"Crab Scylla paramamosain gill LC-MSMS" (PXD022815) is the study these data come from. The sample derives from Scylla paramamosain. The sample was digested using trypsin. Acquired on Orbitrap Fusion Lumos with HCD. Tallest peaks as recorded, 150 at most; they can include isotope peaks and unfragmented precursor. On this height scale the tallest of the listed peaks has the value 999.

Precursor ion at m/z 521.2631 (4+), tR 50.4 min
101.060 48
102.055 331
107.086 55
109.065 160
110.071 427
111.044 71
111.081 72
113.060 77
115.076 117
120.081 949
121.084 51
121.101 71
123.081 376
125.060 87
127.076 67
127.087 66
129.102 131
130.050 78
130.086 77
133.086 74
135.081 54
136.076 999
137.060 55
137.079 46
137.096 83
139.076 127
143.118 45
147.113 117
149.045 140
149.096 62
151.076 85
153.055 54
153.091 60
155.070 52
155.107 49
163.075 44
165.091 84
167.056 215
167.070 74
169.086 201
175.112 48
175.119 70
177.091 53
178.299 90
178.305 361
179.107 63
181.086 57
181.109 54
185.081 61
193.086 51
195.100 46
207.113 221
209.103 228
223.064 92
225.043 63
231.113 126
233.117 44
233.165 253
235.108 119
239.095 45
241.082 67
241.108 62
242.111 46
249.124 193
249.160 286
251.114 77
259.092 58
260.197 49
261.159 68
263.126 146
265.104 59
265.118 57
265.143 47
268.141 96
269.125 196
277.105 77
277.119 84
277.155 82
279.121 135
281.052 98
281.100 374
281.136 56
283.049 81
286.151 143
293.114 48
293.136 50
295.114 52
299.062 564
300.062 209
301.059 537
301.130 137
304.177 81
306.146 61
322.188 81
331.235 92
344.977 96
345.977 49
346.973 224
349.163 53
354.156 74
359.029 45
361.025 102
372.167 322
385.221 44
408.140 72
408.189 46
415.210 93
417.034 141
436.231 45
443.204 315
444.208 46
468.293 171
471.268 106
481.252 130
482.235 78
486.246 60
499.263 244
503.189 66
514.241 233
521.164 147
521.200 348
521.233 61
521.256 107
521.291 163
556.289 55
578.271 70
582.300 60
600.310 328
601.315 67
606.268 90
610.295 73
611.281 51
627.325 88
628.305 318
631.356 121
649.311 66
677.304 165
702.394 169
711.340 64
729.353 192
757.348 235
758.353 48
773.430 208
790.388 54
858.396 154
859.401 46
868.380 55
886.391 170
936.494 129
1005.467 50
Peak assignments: 147.113 y1, 260.197 y2, 331.235 y3, 468.293 y4, 631.356 y5, 702.394 y6, 773.430 y7, 936.494 y8, 286.151 b2, 385.221 b3, 499.263 b4, 628.305 b5, 757.348 b6, 886.391 b7, 129.102 y1-H2O, 130.086 y1-NH3, 268.141 b2-H2O, 269.125 b2-NH3, 481.252 b4-H2O, 482.235 b4-NH3, 610.295 b5-H2O, 611.281 b5-NH3, 306.146 b5-NH3^2+, 868.380 b7-H2O, 102.055 a1, 471.268 a4, 600.310 a5, 729.353 a6, 858.396 a7, 322.188 HAI internal, 372.167 AYH internal, 443.204 AAYH internal, 110.071 imm(H), 120.081 imm(F), 136.076 imm(Y), 121.084 imm(F) M+1, 137.079 imm(Y) M+1, 444.208 AAYH internal M+1, 601.315 a5 M+1, 758.353 b6 M+1, 859.401 a7 M+1
Candidate sequences:
1. ERVNEEEFIYAAYHAIK, near certain, 99%
Mods: none
Theoretical neutral mass: 2081.0218 Da
Precursor error: +0.7 ppm
Cleavages seen: 14 of 16
Measured neutral mass: 2081.023 Da